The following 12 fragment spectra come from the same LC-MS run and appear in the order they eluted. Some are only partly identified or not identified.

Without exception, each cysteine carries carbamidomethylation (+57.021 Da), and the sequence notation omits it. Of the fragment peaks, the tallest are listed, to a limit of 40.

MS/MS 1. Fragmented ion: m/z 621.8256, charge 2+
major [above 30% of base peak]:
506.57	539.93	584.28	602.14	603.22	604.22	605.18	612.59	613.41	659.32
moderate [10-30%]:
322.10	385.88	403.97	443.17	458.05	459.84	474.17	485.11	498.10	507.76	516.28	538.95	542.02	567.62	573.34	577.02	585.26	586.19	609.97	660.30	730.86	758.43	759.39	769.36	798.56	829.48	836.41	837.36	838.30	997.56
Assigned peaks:
- y4, 474.17
- y5 +Q, 602.14
- y6 +G, 659.32
- y7 +V, 758.43
- y8 +A, 829.48
- b6, 485.11
- b7 +V, 584.28
- b9 +GQ, 769.36
- b11 +DL, 997.56
- precursor-18(2+), 612.59
- b7 M+1, 585.26
- y6 M+1, 660.30
Possible identities:
- AAAEAAVGQDLAR - confident, 99%
Mods: none
Explained intensity: 42%
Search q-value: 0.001

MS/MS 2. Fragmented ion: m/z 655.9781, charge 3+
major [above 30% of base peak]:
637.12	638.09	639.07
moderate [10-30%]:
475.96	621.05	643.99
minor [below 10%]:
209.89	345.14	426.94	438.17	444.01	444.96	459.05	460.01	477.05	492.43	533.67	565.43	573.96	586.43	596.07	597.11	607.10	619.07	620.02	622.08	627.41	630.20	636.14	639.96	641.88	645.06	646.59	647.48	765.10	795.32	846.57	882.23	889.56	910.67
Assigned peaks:
- y3 +YQK, 438.17
- y6 +EEV, 795.32
- y7 +S, 882.23
- y16(2+), 889.56
- y17-18(3+), 621.05
- b5-18, 475.96
- b5-18 M+1, 477.05
Possible identities:
- STPAHSSPAFTSEEVYQK - fairly confident, 90%
Mods: none
Explained intensity: 12%
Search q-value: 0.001

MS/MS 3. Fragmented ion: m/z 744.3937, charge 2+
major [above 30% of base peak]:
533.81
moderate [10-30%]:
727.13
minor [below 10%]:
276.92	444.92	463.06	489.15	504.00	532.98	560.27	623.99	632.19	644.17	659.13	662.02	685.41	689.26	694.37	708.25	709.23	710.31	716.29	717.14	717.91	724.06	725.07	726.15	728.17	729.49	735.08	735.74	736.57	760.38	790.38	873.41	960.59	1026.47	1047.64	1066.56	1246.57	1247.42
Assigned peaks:
- y5, 489.15
- y6 +A, 560.27
- y7 +E, 689.26
- y8 +A, 760.38
- y9 +L, 873.41
- y10 +S, 960.59
- y13 +AQS, 1246.57
- y13(2+), 623.99
- b7-18, 710.31
- y13 M+1, 1247.42
Possible identities:
- LQAQSSLAEAGAVSR - confident, 99%
Mods: none
Explained intensity: 13%
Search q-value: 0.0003

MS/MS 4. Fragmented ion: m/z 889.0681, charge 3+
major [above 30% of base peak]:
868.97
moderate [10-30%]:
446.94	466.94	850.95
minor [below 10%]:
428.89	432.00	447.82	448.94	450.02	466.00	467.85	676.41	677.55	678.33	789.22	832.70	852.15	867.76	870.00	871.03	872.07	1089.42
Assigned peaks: none made
Possible identities:
- AAPAEDGTTSTSPGTNETVTAEAETEK - tentative, 60%
- anything else - tentative, 40%

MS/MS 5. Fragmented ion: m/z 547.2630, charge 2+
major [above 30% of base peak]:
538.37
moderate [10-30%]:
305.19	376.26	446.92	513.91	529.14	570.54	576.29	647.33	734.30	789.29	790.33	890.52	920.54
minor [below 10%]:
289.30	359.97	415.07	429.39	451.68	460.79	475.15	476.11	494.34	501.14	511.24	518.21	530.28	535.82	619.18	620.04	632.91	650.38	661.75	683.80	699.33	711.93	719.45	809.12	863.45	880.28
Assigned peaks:
- y3 +TGK, 305.19
- y4 +A, 376.26
- y5 +V, 475.15
- y6 +T, 576.29
- y7 +A, 647.33
- y8 +S, 734.30
- y10 +DA, 920.54
- y10(2+), 460.79
- b3 +[Acetyl]-MDA, 359.97
- b4 +S, 446.92
- b5 +A, 518.21
- b6 +T, 619.18
- b8 +VA, 789.29
- b9 +T, 890.52
- precursor-18(2+), 538.37
- b8 M+1, 790.33
Possible identities:
- [Acetyl]-MDASATVATGK - confident, 99%
Mods: acetylation on the N-terminus
Explained intensity: 63%
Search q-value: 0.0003

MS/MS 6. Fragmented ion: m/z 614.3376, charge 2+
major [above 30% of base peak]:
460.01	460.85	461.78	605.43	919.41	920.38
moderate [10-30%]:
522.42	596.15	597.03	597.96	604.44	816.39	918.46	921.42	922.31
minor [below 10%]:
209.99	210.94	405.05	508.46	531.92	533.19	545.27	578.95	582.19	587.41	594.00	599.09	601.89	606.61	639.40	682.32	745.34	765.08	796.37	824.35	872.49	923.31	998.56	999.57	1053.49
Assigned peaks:
- y6, 745.34
- y7 +A, 816.39
- y9(2+) +NL, 522.42
- y10(2+) +L, 578.95
- b10, 1053.49
- b8-17, 824.35
- precursor-18(2+), 605.43
Possible identities:
- ALNLADDQVLR - fairly confident, 90%
Mods: none
Explained intensity: 12%
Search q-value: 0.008

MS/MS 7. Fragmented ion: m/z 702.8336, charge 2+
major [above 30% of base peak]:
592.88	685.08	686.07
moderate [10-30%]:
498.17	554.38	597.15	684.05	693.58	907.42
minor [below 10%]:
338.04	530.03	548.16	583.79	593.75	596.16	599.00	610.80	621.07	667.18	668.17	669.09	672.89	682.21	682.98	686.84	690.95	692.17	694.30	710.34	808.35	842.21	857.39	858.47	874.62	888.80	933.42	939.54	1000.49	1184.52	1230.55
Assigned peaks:
- y2 +YR, 338.04
- y3 +C, 498.17
- y4 +V, 597.15
- y5 +L, 710.34
- y6 +F, 857.39
- y9 +PTE, 1184.52
- y9(2+), 592.88
- b5, 548.16
- b7 +FL, 808.35
- b8 +V, 907.42
- b10 +CY, 1230.55
- y9-18(2+), 583.79
- precursor-18(2+), 693.58
- y6 M+1, 858.47
Possible identities:
- GYPTEFLVCYR - confident, 99%
Mods: only the fixed ones
Explained intensity: 48%
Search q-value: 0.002

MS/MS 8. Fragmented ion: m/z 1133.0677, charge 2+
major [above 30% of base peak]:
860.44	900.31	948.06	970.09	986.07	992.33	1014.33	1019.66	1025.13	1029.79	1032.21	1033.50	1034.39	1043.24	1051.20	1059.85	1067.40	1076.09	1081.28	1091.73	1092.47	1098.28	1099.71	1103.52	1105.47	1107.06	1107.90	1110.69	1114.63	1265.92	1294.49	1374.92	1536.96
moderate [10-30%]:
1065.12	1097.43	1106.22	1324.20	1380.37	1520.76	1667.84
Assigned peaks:
- y8, 900.31
- y13, 1520.76
- y14 +F, 1667.84
- y18(2+), 1033.50
- y19(2+) +Q, 1097.43
Possible identities:
- AQLLATFNNYNDTFGHPITK - fairly confident, 90%
Mods: none
Explained intensity: 9%
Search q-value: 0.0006

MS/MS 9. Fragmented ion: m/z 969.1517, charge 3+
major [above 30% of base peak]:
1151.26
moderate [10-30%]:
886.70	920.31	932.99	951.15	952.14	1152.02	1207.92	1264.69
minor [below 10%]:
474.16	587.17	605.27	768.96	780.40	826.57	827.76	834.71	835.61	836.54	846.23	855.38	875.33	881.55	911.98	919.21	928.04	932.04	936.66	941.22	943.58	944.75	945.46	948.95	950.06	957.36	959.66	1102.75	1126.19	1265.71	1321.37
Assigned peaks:
- y14(2+), 780.40
- y17(2+) +SEI, 945.46
- y20(2+) +TDV, 1102.75
- y21(2+) +P, 1151.26
- y23(2+) +NL, 1264.69
- y24(2+) +I, 1321.37
- y24(3+), 881.55
- b5, 605.27
- y22(2+) or b22(2+), 1207.92
Possible identities:
- YTINLPTDVSEIRPGQDVTITTDNDK - fairly confident, 90%
Mods: none
Explained intensity: 42%
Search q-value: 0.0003

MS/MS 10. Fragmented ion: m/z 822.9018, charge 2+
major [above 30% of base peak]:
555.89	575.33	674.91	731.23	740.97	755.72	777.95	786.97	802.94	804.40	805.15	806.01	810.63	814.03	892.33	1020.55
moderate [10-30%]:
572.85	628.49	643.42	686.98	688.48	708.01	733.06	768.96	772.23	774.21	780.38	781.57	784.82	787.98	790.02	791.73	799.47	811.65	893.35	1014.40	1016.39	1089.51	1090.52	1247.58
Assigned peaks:
- y5, 575.33
- y6 +L, 688.48
- y8 +GF, 892.33
- y9 +Q, 1020.55
- y11 +NL, 1247.58
- b8, 810.63
- precursor-18(2+), 814.03
- y8 M+1, 893.35
Possible identities:
- GPNENLQGFLDAVDR - fairly confident, 90%
Mods: none
Explained intensity: 23%
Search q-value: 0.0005

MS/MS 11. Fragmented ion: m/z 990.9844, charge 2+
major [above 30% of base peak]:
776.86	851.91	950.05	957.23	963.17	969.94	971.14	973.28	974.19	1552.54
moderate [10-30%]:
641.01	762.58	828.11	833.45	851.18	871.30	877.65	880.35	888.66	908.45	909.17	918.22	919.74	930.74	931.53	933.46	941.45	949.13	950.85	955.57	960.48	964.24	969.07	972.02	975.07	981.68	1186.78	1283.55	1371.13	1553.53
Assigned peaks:
- y8, 880.35
- y14, 1552.54
- y14(2+), 776.86
- y15(2+) +L, 833.45
- y14 M+1, 1553.53
Possible identities:
- TTILPAEEDMPAIMSSFK - tentative, 60%
- anything else - tentative, 40%

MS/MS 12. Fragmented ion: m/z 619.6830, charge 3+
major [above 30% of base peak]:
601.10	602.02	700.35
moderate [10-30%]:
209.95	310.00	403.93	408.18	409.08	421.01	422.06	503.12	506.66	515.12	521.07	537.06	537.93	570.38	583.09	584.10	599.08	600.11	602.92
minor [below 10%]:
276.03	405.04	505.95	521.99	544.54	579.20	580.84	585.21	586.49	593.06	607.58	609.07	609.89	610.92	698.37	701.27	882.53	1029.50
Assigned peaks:
- y6, 700.35
- b5, 599.08
- b6 +V, 698.37
- b8 +AL, 882.53
- b9 +F, 1029.50
- b9(2+), 515.12
- b10(2+) +Q, 579.20
- b10-18(2+), 570.38
- y6 M+1, 701.27
Possible identities:
- EPPQFVALFQPMVILK - fairly confident, 90%
Mods: none
Explained intensity: 17%
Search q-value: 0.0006

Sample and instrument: Protease: trypsin. Frag. method: CID. Fragments were measured at unit resolution, so match them within 0.5 m/z.